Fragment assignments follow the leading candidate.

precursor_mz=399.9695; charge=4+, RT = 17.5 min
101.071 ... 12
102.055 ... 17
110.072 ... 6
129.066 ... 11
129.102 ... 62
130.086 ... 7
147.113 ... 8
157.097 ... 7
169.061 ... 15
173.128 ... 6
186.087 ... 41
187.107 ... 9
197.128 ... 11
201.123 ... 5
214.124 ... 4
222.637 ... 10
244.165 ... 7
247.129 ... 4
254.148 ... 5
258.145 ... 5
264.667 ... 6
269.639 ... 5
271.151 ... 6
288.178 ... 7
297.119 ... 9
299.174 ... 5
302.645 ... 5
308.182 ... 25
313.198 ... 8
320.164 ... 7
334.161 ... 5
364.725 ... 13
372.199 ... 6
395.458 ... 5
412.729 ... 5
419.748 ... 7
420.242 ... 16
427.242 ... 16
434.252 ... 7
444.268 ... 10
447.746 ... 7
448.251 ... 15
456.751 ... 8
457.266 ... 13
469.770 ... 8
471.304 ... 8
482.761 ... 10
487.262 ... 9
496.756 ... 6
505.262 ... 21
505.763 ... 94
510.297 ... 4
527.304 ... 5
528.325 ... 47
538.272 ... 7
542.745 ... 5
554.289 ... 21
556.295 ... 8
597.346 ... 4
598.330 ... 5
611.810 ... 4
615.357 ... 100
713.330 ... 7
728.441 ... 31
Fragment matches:
* 147.113 = y1 +K
* 244.165 = y2 +P
* 471.304 = y4 +AR
* 528.325 = y5 +G
* 264.667 = y5(2+)
* 615.357 = y6 +S
* 308.182 = y6(2+)
* 728.441 = y7 +I
* 364.725 = y7(2+)
* 457.266 = y9(2+) +GQ
* 157.097 = b2 +GV
* 313.198 = b3 +R
* 427.242 = b4 +N
* 214.124 = b4(2+)
* 130.086 = y1-NH3
* 597.346 = y6-H2O
* 598.330 = y6-NH3
* 299.174 = y6-H2O(2+)
* 419.748 = y8-H2O(2+)
* 420.242 = y8-NH3(2+)
* 538.272 = b5-NH3
* 269.639 = b5-NH3(2+)
* 334.161 = b6-NH3(2+)
* 129.102 = a2
* 129.066 = int GA
* 173.128 = int IS-CO
* 186.087 = int GQ
* 201.123 = int IS
* 258.145 = int ISG
* 271.151 = int RN
* 372.199 = int SGAR
* 101.071 = Imm-Q
* 102.055 = Imm-E
Call: GVRNQEGQISGARPK
Probability correct: 0.99
Mods: none | Molecular formula: C65H113N25O22 | Cleavages seen: 10 of 14 | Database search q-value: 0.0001 | Taxon: Homo sapiens | Order not fixed by the main ion series: G1-V2, Q5-E6, G7-Q8, A12-R13

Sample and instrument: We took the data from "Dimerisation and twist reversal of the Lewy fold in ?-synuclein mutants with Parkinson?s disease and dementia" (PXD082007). Derived from Homo sapiens. The sample: material: brain; extract: sarkosyl-insoluble fraction; method: label-free LC-MS/MS, Q Exactive Plus. Proteins were proteolysed with trypsin. MS/MS fragmentation: HCD.